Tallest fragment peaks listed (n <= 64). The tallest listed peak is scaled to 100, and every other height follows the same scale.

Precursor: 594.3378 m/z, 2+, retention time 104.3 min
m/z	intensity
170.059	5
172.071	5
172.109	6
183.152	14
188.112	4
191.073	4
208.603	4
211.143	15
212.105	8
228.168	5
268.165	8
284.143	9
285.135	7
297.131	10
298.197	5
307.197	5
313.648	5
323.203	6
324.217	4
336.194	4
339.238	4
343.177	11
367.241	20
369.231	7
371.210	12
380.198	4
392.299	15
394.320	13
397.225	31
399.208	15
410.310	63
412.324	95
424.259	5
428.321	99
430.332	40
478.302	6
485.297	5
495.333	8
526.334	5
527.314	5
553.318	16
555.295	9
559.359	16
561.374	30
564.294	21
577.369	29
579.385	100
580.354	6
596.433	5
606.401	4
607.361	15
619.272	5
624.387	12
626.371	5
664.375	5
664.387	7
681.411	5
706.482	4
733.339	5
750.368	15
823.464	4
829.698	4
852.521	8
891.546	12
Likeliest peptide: VKPIWPIGMF (55%)
Measured neutral mass: 1186.661 Da
Ion assignments: [(564.29, "y5"), (607.36, "b5-NH3"), (211.14, "b2-NH3"), (750.37, "y6"), (891.55, "b8"), (624.39, "b5"), (297.13, "y2"), (228.17, "b2")]

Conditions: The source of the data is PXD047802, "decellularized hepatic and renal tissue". This sample is of Mus musculus origin. Digestion enzyme: trypsin. Acquisition instrument: impact II.